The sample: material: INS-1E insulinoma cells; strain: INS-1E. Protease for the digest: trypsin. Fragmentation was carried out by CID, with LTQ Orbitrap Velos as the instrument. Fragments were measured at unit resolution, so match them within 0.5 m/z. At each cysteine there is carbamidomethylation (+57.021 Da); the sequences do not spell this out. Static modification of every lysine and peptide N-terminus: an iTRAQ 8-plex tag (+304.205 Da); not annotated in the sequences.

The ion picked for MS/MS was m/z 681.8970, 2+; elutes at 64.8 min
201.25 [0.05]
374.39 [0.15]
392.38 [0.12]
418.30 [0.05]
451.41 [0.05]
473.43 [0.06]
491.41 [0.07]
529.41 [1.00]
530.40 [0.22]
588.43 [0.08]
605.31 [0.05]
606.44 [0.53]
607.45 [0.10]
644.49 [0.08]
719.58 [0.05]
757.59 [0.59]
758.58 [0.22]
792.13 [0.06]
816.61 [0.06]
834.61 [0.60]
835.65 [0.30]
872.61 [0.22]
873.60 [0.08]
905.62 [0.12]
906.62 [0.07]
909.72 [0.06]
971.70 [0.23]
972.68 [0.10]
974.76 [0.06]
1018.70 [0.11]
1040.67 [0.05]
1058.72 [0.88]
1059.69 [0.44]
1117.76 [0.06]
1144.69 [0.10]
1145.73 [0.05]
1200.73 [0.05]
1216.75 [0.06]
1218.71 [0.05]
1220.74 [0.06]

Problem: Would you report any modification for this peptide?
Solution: No, nothing to report.

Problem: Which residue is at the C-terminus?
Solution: Arginine, i.e. R.

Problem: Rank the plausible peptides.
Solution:
* SVDLDALVAR - very strong

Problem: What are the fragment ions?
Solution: {"b1": 392.38, "b2-H2O": 473.43, "b2": 491.41, "y5": 529.41, "y5 iso1": 530.40, "b3-H2O": 588.43, "b3": 606.44, "b3 iso1": 607.45, "y6": 644.49, "b4": 719.58, "y7": 757.59, "y7 iso1": 758.58, "b5-H2O": 816.61, "b5": 834.61, "b5 iso1": 835.65, "y8": 872.61, "y8 iso1": 873.60, "b6": 905.62, "b6 iso1": 906.62, "y9": 971.70, "y9 iso1": 972.68, "b7": 1018.70, "b8": 1117.76}

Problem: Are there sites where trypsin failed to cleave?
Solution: Zero.

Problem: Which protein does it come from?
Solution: CD2-associated protein (Cd2ap, F1LRS8, Rattus norvegicus), residues 458 to 467.

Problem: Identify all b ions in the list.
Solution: b1, b2, b3, b4, b5, b6, b7 and b8.

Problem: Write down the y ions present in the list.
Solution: y5, y6, y7, y8 and y9.